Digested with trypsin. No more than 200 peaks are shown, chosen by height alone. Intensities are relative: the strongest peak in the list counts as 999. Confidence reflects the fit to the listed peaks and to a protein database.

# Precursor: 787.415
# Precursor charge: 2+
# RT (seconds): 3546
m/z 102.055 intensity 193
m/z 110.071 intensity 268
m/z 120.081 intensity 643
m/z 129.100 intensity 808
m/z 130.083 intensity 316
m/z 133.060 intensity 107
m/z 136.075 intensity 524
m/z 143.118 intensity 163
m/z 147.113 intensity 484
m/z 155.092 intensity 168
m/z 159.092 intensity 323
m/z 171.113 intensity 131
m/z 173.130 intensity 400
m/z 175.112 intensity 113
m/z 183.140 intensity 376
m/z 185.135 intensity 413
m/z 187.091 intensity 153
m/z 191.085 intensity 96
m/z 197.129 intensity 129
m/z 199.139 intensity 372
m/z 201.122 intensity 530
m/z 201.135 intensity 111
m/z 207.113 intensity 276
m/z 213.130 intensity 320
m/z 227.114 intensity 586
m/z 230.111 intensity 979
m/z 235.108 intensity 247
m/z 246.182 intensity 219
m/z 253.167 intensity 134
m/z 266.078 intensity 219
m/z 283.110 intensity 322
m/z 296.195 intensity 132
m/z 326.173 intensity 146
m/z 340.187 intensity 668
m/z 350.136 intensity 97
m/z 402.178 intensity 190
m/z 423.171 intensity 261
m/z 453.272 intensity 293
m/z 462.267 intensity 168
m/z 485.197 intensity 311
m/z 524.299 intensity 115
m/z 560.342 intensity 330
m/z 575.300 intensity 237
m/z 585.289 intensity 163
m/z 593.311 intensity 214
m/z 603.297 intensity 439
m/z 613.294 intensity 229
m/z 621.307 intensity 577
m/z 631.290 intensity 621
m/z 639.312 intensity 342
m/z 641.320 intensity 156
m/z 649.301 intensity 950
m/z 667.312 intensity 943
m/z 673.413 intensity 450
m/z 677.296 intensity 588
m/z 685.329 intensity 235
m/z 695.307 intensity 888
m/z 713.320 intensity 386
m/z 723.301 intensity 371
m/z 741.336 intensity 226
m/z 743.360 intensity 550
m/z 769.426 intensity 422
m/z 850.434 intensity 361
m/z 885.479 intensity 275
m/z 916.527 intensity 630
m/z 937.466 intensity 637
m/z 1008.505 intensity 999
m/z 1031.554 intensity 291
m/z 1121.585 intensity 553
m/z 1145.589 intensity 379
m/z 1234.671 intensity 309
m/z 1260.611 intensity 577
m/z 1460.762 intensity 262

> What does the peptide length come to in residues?
14 amino acid residues.

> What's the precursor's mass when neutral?
1572.815 Da, calculated as (m/z − 1.00728) × 2.

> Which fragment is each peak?
- y1 +K, 147.11
- y2 +V, 246.18
- y5 +NSI, 560.34
- y6 +I, 673.41
- y8 +GW, 916.53
- y9 +D, 1031.55
- y10 +N, 1145.59
- y11 +D, 1260.61
- y13 +SL, 1460.76
- b2 +LS, 201.12
- b3-H2O, 296.20
- a2, 173.13
- Imm-W, 159.09

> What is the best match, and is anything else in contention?
LSLDNDGWINSIVK, probability 99%
Another precursor seems to contribute: IPELLASGMVDSLTK, charge 2, m/z 787.43; its peaks: b3 340.19, b4 453.27, y8 850.43, y9 937.47, y10 1008.51, y11 1121.59, y12 1234.67